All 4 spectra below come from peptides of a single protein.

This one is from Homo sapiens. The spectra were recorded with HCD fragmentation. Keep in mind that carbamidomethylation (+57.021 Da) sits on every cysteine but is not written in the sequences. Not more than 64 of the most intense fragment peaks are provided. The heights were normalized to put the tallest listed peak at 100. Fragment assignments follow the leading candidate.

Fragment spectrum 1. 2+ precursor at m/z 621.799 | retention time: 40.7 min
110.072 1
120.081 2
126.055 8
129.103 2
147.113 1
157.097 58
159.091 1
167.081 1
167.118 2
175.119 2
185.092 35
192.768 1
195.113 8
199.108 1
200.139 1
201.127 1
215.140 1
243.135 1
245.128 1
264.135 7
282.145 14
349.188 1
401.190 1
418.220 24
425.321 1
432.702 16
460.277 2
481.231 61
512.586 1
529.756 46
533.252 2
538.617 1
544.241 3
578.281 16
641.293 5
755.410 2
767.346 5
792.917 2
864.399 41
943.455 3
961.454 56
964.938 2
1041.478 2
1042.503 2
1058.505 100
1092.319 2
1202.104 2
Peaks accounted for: 175.119 -> y_1; 418.220 -> y_3; 533.252 -> y_4; 767.346 -> y_6; 864.399 -> y_7; 432.702 -> y_7++; 961.454 -> y_8; 481.231 -> y_8++; 1058.505 -> y_9; 529.756 -> y_9++; 578.281 -> y_10++; 185.092 -> b_2; 282.145 -> b_3; 401.190 -> y_3-NH3; 1041.478 -> y_9-NH3; 167.081 -> b_2-H2O; 264.135 -> b_3-H2O; 157.097 -> a_2; 167.118 -> int PP-CO; 195.113 -> int PP; 245.128 -> int PF; 544.241 -> int PPFSD; 641.293 -> int PPPFSD; 120.081 -> imm. F; 159.091 -> imm. W
What it could be:
- SPPPPFSDWGR, 0.99

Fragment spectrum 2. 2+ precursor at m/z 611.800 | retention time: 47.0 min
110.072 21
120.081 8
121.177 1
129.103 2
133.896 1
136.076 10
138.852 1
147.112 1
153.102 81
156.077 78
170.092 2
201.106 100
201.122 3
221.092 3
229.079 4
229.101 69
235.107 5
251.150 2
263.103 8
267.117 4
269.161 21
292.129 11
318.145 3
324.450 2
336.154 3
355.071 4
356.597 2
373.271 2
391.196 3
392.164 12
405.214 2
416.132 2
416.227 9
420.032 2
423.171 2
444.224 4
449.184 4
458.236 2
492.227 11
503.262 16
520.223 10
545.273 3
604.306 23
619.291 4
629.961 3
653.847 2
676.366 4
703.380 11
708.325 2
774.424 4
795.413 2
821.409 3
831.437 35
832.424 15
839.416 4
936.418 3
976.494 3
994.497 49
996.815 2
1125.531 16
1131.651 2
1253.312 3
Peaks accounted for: 156.077 -> y_1; 269.161 -> y_2; 416.227 -> y_3; 503.262 -> y_4; 604.306 -> y_5; 703.380 -> y_6; 831.437 -> y_8; 994.497 -> y_9; 1125.531 -> y_10; 229.101 -> b_2; 392.164 -> b_3; 449.184 -> b_4; 520.223 -> b_5; 619.291 -> b_6; 251.150 -> y_2-H2O; 976.494 -> y_9-H2O; 201.106 -> a_2; 492.227 -> a_5; 201.122 -> int VT; 221.092 -> int YG; 235.107 -> int SF; 292.129 -> int YGA; 318.145 -> int TSF-H2O; 336.154 -> int TSF; 391.196 -> int YGAV; 423.171 -> int MYGA; 110.072 -> imm. H; 120.081 -> imm. F; 136.076 -> imm. Y
What it could be:
- PMYGAVTSFLH, 0.99

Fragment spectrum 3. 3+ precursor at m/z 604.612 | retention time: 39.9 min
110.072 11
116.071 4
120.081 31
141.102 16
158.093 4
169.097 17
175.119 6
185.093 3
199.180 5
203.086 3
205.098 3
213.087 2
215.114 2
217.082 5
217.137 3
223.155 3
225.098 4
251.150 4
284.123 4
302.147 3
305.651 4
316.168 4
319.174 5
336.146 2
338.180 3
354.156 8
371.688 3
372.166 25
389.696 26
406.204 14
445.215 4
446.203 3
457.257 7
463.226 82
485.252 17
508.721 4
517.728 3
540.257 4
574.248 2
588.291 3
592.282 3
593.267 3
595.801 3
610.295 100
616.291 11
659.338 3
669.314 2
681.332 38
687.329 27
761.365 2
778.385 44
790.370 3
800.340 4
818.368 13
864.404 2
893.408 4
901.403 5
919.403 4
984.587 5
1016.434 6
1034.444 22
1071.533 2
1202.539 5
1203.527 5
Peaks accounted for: 175.119 -> y_1; 319.174 -> y_3; 406.204 -> y_4; 463.226 -> y_5; 610.295 -> y_6; 305.651 -> y_6++; 681.332 -> y_7; 778.385 -> y_8; 389.696 -> y_8++; 893.408 -> y_9; 372.166 -> b_3; 485.252 -> b_4; 616.291 -> b_5; 687.329 -> b_6; 818.368 -> b_7; 1034.444 -> b_9; 517.728 -> b_9++; 1202.539 -> b_11; 158.093 -> y_1-NH3; 215.114 -> y_2-NH3; 302.147 -> y_3-NH3; 445.215 -> y_5-H2O; 446.203 -> y_5-NH3; 592.282 -> y_6-H2O; 593.267 -> y_6-NH3; 761.365 -> y_8-NH3; 354.156 -> b_3-H2O; 669.314 -> b_6-H2O; 901.403 -> b_8-H2O; 1016.434 -> b_9-H2O; 508.721 -> b_9-H2O++; 457.257 -> a_4; 659.338 -> a_6; 790.370 -> a_7; 141.102 -> int PA-CO; 169.097 -> int PA; 185.093 -> int DP-CO; 203.086 -> int MA; 205.098 -> int FG; 213.087 -> int DP; 217.082 -> int TD; 223.155 -> int HI-CO; 225.098 -> int SH; 251.150 -> int HI; 284.123 -> int DPA; 316.168 -> int IMA; 338.180 -> int SHI; 110.072 -> imm. H; 120.081 -> imm. F
What it could be:
- FSHIMAMTDPAFGSSGR, 0.99

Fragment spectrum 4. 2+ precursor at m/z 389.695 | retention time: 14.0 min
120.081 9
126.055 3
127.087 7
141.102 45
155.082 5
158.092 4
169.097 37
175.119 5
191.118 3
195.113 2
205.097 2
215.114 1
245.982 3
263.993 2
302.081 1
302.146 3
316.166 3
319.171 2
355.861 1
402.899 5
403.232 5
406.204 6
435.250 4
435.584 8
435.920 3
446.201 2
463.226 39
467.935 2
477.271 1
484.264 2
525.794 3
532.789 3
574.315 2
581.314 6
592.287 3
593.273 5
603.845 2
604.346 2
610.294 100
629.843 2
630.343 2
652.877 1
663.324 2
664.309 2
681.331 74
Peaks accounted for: 175.119 -> y_1; 319.171 -> y_3; 406.204 -> y_4; 463.226 -> y_5; 610.294 -> y_6; 681.331 -> y_7; 169.097 -> b_2; 316.166 -> b_3; 158.092 -> y_1-NH3; 215.114 -> y_2-NH3; 302.146 -> y_3-NH3; 446.201 -> y_5-NH3; 592.287 -> y_6-H2O; 593.273 -> y_6-NH3; 663.324 -> y_7-H2O; 664.309 -> y_7-NH3; 141.102 -> a_2; 205.097 -> int FG; 120.081 -> imm. F
What it could be:
- PAFGSSGR, 0.99

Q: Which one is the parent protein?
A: F-box only protein 4 (FBXO4, Q9UKT5).

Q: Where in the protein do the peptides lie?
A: SPPPPFSDWGR (12-22), PMYGAVTSFLH (159-169), FSHIMAMTDPAFGSSGR (307-323), PAFGSSGR (316-323).

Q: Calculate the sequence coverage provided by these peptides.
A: Residues covered: 39; residues in the protein: 387; coverage: 10%.